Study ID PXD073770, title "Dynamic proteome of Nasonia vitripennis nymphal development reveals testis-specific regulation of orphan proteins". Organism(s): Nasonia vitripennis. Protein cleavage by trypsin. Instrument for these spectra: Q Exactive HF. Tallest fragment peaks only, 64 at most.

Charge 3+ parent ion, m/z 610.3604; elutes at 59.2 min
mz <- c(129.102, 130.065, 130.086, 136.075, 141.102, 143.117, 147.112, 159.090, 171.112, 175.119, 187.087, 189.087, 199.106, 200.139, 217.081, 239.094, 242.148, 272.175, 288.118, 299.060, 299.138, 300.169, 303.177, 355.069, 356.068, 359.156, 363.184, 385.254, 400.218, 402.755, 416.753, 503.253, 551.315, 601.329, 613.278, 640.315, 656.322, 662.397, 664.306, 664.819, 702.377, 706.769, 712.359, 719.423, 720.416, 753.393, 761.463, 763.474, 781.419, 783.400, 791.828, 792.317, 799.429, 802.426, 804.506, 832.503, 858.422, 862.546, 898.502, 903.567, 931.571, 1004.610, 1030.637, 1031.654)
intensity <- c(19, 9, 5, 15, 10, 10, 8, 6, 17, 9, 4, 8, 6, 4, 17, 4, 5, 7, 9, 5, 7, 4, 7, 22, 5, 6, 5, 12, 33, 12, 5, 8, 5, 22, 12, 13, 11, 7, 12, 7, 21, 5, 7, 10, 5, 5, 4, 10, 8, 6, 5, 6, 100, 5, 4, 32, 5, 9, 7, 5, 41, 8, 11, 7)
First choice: VAIIQHGLVVPTSEPIR
How sure: 0.99
Alternative assignments: none
Mods: none
Elemental formula: C83H141N23O23
Theoretical neutral mass: 1828.0571 Da
Intensity explained: 51%
Backbone bonds with an ion: 10 of 16
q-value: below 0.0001
Observed mass: 1828.059 Da
Fragment ions:
- 143.117: a2
- 171.112: b2
- 175.119: y1
- 189.087: int TS
- 199.106: int PT
- 242.148: int IQ
- 385.254: y3
- 400.218: y7++
- 416.753: b8++
- 601.329: y5
- 662.397: b6
- 702.377: y6
- 719.423: b7
- 781.419: y7-H2O
- 799.429: y7
- 804.506: a8
- 832.503: b8
- 898.502: y8
- 931.571: b9
- 1030.637: b10
Probable second peptide in the scan: SEAAVVIYLQK, 2+, precursor 610.85. Ions: y1 147.112, b2 217.081, b3 288.118, b4 359.156, y4 551.315, y6 763.474, y9 1004.610